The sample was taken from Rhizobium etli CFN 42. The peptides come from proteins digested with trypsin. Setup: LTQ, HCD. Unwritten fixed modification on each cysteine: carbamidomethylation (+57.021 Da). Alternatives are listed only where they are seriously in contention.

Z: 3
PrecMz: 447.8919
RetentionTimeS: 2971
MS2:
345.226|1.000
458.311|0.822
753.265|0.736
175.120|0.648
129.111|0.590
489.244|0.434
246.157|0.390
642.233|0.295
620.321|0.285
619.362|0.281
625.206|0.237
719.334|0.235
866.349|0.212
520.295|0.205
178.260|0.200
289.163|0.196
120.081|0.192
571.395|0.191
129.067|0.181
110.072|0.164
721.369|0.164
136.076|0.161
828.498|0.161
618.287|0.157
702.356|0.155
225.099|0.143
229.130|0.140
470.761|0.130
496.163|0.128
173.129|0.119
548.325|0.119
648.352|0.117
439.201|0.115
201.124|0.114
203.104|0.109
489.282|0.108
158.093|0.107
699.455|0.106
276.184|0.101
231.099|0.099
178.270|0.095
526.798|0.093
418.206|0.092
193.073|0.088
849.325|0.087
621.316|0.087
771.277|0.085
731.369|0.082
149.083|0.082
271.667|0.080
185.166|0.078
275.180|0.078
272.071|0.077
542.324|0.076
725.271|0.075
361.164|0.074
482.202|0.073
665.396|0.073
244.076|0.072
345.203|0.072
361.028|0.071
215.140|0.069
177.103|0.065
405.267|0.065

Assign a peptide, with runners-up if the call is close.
{"ECSHEQLLVAR": "99%"}

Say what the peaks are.
175.120 y1 | 246.157 y2 | 345.226 y3 | 458.311 y4 | 571.395 y5 | 699.455 y6 | 828.498 y7 | 526.798 y9(2+) | 771.277 b6 | 158.093 y1-17 | 229.130 y2-17 | 272.071 b2-18 | 496.163 b4-18 | 625.206 b5-18 | 753.265 b6-18 | 866.349 b7-18 | 225.099 internal-SH | 482.202 internal-SHEQ | 110.072 imm(H)

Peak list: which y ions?
y1, y2, y3, y4, y5, y6, y7 and y9.

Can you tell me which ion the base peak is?
m/z 345.226 is due to y3, that is, the last 3 residues (VAR), charge 1+.